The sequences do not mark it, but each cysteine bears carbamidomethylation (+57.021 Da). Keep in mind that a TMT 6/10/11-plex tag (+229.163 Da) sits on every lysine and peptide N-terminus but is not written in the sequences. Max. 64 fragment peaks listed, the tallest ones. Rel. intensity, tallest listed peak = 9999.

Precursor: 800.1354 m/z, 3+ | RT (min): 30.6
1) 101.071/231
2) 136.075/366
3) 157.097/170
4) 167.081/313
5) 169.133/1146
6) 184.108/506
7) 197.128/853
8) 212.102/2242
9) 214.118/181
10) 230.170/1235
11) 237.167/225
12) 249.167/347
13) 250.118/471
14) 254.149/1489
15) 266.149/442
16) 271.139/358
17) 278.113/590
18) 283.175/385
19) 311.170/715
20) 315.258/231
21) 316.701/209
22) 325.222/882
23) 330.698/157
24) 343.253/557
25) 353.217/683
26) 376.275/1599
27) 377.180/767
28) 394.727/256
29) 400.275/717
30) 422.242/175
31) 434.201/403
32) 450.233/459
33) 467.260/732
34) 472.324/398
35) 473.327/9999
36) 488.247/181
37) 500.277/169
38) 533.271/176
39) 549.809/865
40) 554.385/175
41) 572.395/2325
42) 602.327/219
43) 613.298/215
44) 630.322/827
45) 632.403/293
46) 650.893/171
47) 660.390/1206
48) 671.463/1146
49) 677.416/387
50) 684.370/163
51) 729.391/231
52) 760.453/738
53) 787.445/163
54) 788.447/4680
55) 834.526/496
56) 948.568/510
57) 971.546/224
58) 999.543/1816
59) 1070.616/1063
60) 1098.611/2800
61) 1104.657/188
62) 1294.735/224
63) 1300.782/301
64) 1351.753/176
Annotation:
376.275  y1 +K
473.327  y2 +P
237.167  y2^2
572.395  y3 +V
671.463  y4 +V
834.526  y5 +Y
948.568  y6 +N
1104.657  y8 +GV
1300.782  y10 +PV
650.893  y10^2
343.253  b1 +I
400.275  b2 +G
660.390  b4 +PY
788.447  b5 +Q
999.543  b7 +PN
1098.611  b8 +V
1294.735  b10 +PV
1351.753  b11 +G
554.385  y3-H2O
315.258  a1
760.453  a5
971.546  a7
1070.616  a8
157.097  int(VG)
169.133  int(VP-CO)
184.108  int(PN-CO)
197.128  int(VP)
212.102  int(PN)
214.118  int(NV)
250.118  int(NY-CO)
254.149  int(PVG)
271.139  int(GVN)
278.113  int(NY)
311.170  int(PNV)
353.217  int(VPVG)
377.180  int(VNY)
434.201  int(GVNY)
467.260  int(PVGVN)
630.322  int(PVGVNY)
101.071  imm Q
136.075  imm Y
230.170  intact tag
Top hit: IGPYQPNVPVGVNYVVPK, near certain
PTMs: only the fixed ones | Mass error: +0.7 ppm | Matched intensity: 87% | Backbone bonds with an ion: 14 of 17 | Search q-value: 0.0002 | Stretches of unproven order: P3-Y4, P6-N7, P9-V10

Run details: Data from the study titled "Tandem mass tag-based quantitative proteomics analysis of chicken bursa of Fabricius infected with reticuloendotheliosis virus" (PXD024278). Source species: Gallus gallus. Digested with trypsin. Measured on Q Exactive Plus (HCD).